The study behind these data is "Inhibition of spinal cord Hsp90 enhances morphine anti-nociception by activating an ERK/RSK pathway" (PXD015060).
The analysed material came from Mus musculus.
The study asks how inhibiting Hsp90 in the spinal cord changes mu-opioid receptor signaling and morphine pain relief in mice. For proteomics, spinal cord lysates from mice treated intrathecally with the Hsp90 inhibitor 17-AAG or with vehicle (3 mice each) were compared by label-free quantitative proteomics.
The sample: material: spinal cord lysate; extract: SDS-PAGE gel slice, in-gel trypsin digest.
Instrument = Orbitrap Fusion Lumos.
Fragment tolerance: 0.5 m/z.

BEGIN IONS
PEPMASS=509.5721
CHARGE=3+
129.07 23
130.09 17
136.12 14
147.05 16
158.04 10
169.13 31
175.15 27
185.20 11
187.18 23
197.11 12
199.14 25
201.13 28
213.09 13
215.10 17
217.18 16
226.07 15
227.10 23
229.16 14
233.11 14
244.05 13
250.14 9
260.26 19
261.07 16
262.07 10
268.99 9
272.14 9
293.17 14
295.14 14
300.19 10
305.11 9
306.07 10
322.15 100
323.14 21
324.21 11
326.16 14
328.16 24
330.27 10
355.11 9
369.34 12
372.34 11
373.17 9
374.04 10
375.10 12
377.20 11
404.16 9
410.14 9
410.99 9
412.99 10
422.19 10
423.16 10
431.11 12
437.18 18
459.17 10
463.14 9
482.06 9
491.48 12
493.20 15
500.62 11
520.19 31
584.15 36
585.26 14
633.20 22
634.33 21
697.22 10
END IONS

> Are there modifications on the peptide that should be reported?
Modified: yes (oxidation on M9).

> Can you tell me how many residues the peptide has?
Number of residues: 12.

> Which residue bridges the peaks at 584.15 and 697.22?
Subtraction gives 113.07, which matches the residue mass of leucine or isoleucine (L/I) (113.08).

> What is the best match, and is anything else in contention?
VDIMENQIM[Oxidation]DFR
Certainty: secure

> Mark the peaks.
mz,ion
175.15,y1
322.15,y2
437.18,y3
584.15,y4
697.22,y5
215.10,b2
328.16,b3
459.17,b4
158.04,y1-NH3
305.11,y2-NH3
197.11,b2-H2O
300.19,a3
585.26,y4 iso1

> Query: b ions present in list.
b2, b3 and b4.

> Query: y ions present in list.
y1, y2, y3, y4 and y5.